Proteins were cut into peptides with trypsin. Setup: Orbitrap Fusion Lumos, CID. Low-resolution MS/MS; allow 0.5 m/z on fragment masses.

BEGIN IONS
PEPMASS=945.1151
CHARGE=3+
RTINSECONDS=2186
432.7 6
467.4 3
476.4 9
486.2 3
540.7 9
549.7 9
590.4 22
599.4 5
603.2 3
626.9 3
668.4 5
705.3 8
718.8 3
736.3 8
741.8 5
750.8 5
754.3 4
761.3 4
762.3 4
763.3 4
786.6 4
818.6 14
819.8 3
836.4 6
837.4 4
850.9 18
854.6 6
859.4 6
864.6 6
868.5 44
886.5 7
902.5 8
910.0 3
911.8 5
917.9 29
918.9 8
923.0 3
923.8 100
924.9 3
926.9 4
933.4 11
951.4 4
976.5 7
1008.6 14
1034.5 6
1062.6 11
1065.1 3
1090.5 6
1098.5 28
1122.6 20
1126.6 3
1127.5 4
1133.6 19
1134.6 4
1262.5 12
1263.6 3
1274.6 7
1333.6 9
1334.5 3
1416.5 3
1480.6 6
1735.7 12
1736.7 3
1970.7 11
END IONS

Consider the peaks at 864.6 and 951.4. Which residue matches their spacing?
Peak-to-peak difference 86.8; matches serine (S), residue mass 87.0.

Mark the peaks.
mz,ion
432.7,b5(2+)
476.4,y4 or b6(2+)
540.7,b7-H2O(2+)
549.7,b7(2+)
590.4,y6
599.4,b3
626.9,b9(2+)
705.3,y7
736.3,b4
750.8,b11(2+)
786.6,b12(2+)
818.6,y8
836.4,a5
850.9,b13(2+)
859.4,y17-H2O(2+)
864.6,b5
868.5,y17(2+)
886.5,b14(2+)
933.4,y9
951.4,b6
976.5,y19-H2O(2+)
1008.6,b16(2+)
1062.6,y10
1065.1,b17(2+)
1098.5,b7
1122.6,b18(2+)
1133.6,y11
1134.6,y11 13C
1262.5,y12
1263.6,y12 13C
1333.6,y13
1334.5,y13 13C
1480.6,y14
1735.7,y17
1736.7,y17 13C

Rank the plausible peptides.
(tmt)-LQQHQSM(ox)PGTM(ox)AEAEDLDGGTLSR (99%)

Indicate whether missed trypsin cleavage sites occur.
It has none.